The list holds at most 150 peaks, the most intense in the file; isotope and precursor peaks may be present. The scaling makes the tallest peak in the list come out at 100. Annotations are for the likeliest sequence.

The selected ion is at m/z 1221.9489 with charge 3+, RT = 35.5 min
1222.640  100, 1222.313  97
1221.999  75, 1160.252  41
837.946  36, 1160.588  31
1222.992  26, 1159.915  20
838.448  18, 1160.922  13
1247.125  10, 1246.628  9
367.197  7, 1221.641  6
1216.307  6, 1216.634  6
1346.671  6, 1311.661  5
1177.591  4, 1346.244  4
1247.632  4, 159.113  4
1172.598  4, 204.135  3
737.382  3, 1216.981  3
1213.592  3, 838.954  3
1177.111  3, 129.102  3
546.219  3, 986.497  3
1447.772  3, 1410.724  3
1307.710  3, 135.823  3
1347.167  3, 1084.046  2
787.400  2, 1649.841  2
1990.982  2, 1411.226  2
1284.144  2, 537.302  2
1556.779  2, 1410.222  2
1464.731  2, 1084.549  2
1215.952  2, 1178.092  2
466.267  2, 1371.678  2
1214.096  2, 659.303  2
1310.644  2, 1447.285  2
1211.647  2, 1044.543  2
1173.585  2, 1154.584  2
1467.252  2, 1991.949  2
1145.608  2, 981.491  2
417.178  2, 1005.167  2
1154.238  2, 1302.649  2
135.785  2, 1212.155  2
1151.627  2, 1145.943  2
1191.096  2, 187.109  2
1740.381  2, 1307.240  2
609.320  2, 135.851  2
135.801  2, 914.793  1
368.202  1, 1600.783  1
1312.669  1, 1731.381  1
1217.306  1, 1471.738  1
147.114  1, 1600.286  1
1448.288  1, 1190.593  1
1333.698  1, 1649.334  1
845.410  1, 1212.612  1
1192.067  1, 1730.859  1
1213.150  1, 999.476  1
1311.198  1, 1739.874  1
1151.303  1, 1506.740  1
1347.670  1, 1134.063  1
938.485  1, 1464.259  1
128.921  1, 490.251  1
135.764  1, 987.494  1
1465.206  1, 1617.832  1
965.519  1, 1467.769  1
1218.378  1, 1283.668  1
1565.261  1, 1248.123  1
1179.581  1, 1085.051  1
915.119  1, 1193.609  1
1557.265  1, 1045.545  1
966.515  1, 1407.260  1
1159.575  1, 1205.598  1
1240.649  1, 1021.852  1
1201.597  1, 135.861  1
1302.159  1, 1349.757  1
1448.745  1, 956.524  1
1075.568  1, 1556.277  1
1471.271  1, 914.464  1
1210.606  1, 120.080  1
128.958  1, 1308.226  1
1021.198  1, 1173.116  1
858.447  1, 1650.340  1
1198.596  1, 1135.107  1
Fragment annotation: y_34+++ iso1 at 1160.252; y_34+++ iso2 at 1160.588; y_34+++ at 1159.915; y_34+++ iso3 at 1160.922; y_25++ iso1 at 1247.125; y_25++ at 1246.628; y_3+ at 367.197; y_13+ at 1311.661; y_25++ iso2 at 1247.632; a_2+ at 159.113; b_11+ at 1172.598; y_2+ at 204.135; y_7+ at 737.382; b_23++ at 1177.111; y_1-H2O+ at 129.102; int(PFGDE) at 546.219; y_28++ iso1 at 1410.724; b_21++ at 1084.046; b_33++ iso1 at 1649.841; y_28++ iso2 at 1411.226; y_5+ at 537.302; y_28++ at 1410.222; b_21++ iso1 at 1084.549; precursor-H2O+++ at 1215.952; y_4+ at 466.267; int(PFGDEL) at 659.303; y_26++ at 1310.644; b_10+ at 1044.543; int(PFGD) at 417.178; b_2+ at 187.109; y_3+ iso1 at 368.202; y_13+ iso1 at 1312.669; y_1+ at 147.114; b_33++ at 1649.334; b_8+ at 845.410; b_34++ at 1730.859; y_9+ at 999.476; y_23++ at 1134.063; b_29++ at 1464.259; b_26++ at 1283.668; b_21++ iso2 at 1085.051; b_10+ iso1 at 1045.545; b_24++ at 1205.598; y_26-NH3++ at 1302.159; b_21-NH3++ at 1075.568; imm(F) at 120.080; b_33++ iso2 at 1650.340
Putative peptide: SVPFGDELKAQPQGGGVTLREADGGVVFDAEAVYGK (0.90)
Modified residues: none
Calculated monoisotopic mass: 3662.8217 Da
Bonds covered: 16 of 35
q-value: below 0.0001
Protein: Phosphoribosyl-AMP cyclohydrolase (hisI, B2UPH1)
Residues: 126-161
Taxon: Akkermansia muciniphila
Measured neutral mass: 3662.825 Da
Residues whose order the peaks leave open: S1-V2, P3-L8, K9-A10, P12-Q13, G14-E21, A22-D23, G25-V26, F28-D29, A30-E31

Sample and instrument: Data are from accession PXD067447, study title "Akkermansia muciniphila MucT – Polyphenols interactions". Sampled organism(s): Akkermansia muciniphila ATCC BAA-835. Conditions of this sample: strain: MucT (ATCC BAA-835); material: cells; medium: basal medium; treatment: vehicle control; time: 21 h. Protease used: trypsin. Setup: Orbitrap Exploris 480, HCD.